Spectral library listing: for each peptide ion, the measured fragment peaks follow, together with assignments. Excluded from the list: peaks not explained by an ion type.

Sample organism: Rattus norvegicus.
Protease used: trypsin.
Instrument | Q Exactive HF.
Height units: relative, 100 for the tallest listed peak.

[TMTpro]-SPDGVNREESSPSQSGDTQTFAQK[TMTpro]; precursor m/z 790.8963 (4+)
1462.709 <100> "b11"
2033.932 <84> "b17"
1774.851 <75> "b14"
650.415 <63> "y3"
451.320 <53> "y1"
579.378 <48> "y2"
1646.793 <39> "b13"
1861.884 <38> "b15"
797.484 <33> "y4"
120.081 <25> "imm(F)"
1375.677 <24> "b10"
1918.905 <22> "b16"
1746.857 <22> "a14"
2116.968 <22> "b18-H2O"
562.351 <22> "y2-NH3"
1444.698 <21> "b11-H2O"
898.531 <21> "y5"
2263.039 <20> "b19"
1288.644 <20> "b9"
604.326 <17> "b3"
1434.714 <15> "a11"
1756.839 <14> "b14-H2O"
1843.870 <13> "b15-H2O"
2015.917 <13> "b17-H2O"
1628.782 <12> "b13-H2O"
392.246 <11> "b1"
313.150 <8> "internal-PSQ"
2245.025 <8> "b19-H2O"
221.128 <8> "internal-TF-CO"
230.113 <7> "internal-TQ"
1618.798 <7> "a13"
212.103 <7> "internal-TQ-H2O"
1833.887 <6> "a15"
572.231 <6> "internal-PSQSGD"
1900.889 <6> "b16-H2O"
305.214 <6> "whole tag"
633.389 <4> "y3-NH3"
561.371 <4> "y2-H2O"
249.123 <4> "internal-TF"
213.087 <4> "internal-PD"
1357.665 <4> "b10-H2O"
1159.602 <4> "b8"
290.193 <4> "y2(2+)"
780.458 <3> "y4-NH3"
760.415 <3> "b5"
1030.559 <3> "b7"
1026.589 <3> "y6"
361.135 <3> "internal-SGDT"
260.088 <3> "internal-SGD"
217.082 <3> "internal-ES"
295.140 <3> "internal-PSQ-H2O"
1260.650 <3> "a9"
661.347 <3> "b4"
Certainty: high, 99%

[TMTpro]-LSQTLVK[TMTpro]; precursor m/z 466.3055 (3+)
550.388 <100> "y2"
451.320 <97> "y1"
716.426 <67> "b4-H2O"
734.436 <66> "b4"
633.389 <49> "b3"
418.298 <37> "b1"
505.330 <26> "b2"
487.320 <14> "b2-H2O"
663.472 <13> "y3"
615.378 <13> "b3-H2O"
847.520 <11> "b5"
305.214 <9> "whole tag"
706.442 <8> "a4"
187.144 <7> "internal-TL-CO"
764.520 <5> "y4"
605.394 <5> "a3"
390.304 <4> "a1"
185.165 <4> "internal-LV-CO"
829.510 <3> "b5-H2O"
819.525 <3> "a5"
198.087 <2> "internal-SQ-H2O"
215.139 <2> "internal-TL"
830.498 <2> "b5-NH3"
216.098 <2> "internal-SQ"
477.335 <1> "a2"
213.160 <1> "internal-LV"
434.293 <1> "y1-NH3"
532.377 <1> "y2-H2O"
Certainty: high, 99%